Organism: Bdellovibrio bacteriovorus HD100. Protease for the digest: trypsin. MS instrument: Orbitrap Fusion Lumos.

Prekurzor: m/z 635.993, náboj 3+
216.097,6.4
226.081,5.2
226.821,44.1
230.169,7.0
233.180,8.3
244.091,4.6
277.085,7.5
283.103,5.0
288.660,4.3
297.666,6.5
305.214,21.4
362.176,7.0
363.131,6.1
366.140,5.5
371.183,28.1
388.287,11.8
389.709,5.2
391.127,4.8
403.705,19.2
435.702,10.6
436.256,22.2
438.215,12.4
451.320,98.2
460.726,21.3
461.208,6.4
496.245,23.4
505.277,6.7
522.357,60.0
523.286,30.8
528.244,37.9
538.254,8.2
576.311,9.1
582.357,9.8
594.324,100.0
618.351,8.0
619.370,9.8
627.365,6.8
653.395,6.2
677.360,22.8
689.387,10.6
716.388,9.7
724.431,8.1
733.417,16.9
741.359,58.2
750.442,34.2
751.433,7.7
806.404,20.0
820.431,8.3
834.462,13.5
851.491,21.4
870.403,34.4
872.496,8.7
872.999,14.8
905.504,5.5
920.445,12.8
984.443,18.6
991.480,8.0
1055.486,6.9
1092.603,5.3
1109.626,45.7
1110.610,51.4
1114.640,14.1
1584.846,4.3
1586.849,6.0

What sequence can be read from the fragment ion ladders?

At charge 3+, a precursor m/z of 635.993 gives a neutral mass of 1904.957 Da.

y ions: C-terminus first, starting mass water plus a proton (19.018):
y1 451.320: +432.302 = K(+304.21)
y2 522.357: +71.037 = A
y4 750.442: +228.085 = a gap that could be M + P, or N + N
y5 851.491: +101.049 = T
Between the last y ion and the whole peptide (MH+): 1054.47 = an open gap

Starting from a proton (1.007), the b series reads from the N-terminus:
b1 436.256: +435.249 = M with the terminal +304.21
b2 523.286: +87.030 = S
b3 594.324: +71.038 = A
b4 741.359: +147.035 = M(+15.99)
b5 870.403: +129.044 = E
b6 984.443: +114.040 = N
b7 1055.486: +71.043 = A

Combined: [+304.2071]-MSAM[+15.9949]ENAT[228.085 Da]AK[+304.2071]. These steps give only the mass of each gap.

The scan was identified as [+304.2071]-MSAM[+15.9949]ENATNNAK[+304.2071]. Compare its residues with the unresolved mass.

228.085: NN, 228.086 by calculation
Its calculated mass is 1904.958 Da, and the precursor gives 1904.957.

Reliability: very strong, 99%
Fragment assignments: 594.324 (b3), 451.320 (y1), 522.357 (y2), 741.359 (b4), 870.403 (b5), 750.442 (y4), 523.286 (b2), 677.360 (b4-CH4SO), 436.256 (b1), 305.214 (intact tag), 851.491 (y5), 806.404 (b5-CH4SO), 984.443 (b6), 733.417 (y4-NH3), 834.462 (y5-NH3), 920.445 (b6-CH4SO), 619.370 (y3-NH3), 576.311 (b3-H2O), 991.480 (b7-CH4SO), 277.085 (int M[+15.9949]E), 1055.486 (b7), 505.277 (b2-H2O), 216.097 (int TN), 905.504 (y6-NH3), 226.081 (int EN-H2O), 391.127 (int M[+15.9949]EN), 244.091 (int EN)
Likely interfering peptide: [+304.2071]-NGAAAMK[+304.2071] [z=2] - 582.357 (y2), 618.351 (b4), 653.395 (y3), 689.387 (b5), 724.431 (y4), 820.431 (b6)